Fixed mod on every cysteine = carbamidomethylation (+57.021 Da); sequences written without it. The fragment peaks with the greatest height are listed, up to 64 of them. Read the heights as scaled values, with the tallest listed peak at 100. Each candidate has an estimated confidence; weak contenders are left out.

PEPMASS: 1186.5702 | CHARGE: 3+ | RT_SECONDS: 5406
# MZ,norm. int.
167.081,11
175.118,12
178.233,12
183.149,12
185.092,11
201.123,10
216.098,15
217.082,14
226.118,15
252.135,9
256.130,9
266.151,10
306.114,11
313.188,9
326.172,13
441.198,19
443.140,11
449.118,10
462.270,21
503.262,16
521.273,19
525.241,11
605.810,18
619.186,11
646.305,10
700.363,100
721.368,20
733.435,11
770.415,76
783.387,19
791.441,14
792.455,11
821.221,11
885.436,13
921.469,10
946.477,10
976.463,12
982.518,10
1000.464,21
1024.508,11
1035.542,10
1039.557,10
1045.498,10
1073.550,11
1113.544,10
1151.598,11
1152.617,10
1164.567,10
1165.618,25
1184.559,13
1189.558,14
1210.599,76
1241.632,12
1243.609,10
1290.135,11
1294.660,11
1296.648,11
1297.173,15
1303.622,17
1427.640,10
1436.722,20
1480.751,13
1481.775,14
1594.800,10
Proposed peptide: GAMPPAPVPPGTPAPPGPATMMPDGTLGLT(ph)PPTTER (highly likely)
Molecular formula: C153H246N39O50PS3
Monoisotopic mass: 3556.6806 Da
Precursor error: +2.3 ppm
Explained intensity: 29%
Bond coverage: 8 of 35
Protein's organism: Mus musculus
Precursor neutral mass: 3556.689 Da
Order not shown by the fragments: G1-A6, P7-V8, P9-T12, P13-A14, P15-T26, L27-L29, P31-E35
Identified fragments: 175.118 is y1, 226.118 is int GPA, 252.135 is int PPG, 256.130 is int PGT, 266.151 is int PPA, 441.198 is y7(2+), 462.270 is int PPAPV, 521.273 is int PPGTPA, 525.241 is b6, 700.363 is y6, 721.368 is b8, 1073.550 is b12, 1164.567 is y10, 1241.632 is b14, 1436.722 is y14-H3PO4

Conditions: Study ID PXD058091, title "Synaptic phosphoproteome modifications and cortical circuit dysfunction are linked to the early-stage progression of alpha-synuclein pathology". The analysed material came from Mus musculus. The protease here was trypsin. Mass spectrometer Orbitrap Fusion Lumos, fragmentation HCD.